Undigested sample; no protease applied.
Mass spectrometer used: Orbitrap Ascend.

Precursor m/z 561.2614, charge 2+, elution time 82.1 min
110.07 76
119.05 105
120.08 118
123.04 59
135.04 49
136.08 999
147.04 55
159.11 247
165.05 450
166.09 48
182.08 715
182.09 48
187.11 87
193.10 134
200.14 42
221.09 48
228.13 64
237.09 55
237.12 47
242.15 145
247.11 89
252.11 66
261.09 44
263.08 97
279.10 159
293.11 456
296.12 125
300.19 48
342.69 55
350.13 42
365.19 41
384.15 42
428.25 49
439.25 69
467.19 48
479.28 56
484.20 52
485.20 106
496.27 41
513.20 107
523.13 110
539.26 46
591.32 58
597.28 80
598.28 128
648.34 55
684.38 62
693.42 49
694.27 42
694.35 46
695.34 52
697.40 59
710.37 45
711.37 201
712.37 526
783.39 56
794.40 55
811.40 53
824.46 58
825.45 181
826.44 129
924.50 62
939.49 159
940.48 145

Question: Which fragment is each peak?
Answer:
y1 +Y	182.08
y5	694.27
b2 +SV	187.11
b3 +L	300.19
b4 +Q	428.25
b5 +Y	591.32
b6 +G	648.34
b7 +Y	811.40
y2-H2O	293.11
y4-H2O	513.20
a2	159.11
internal-GYE	350.13
internal-YGY	384.15
imm. Y	136.08

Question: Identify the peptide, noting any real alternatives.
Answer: SVLQYGYEY
Conf.: 99%

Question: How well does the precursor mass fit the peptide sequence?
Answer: Error in ppm: +0.5 (calculated m/z 561.2611).

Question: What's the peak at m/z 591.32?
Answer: m/z 591.32 is assigned as b5, that is, the first 5 residues (SVLQY), charge 1+.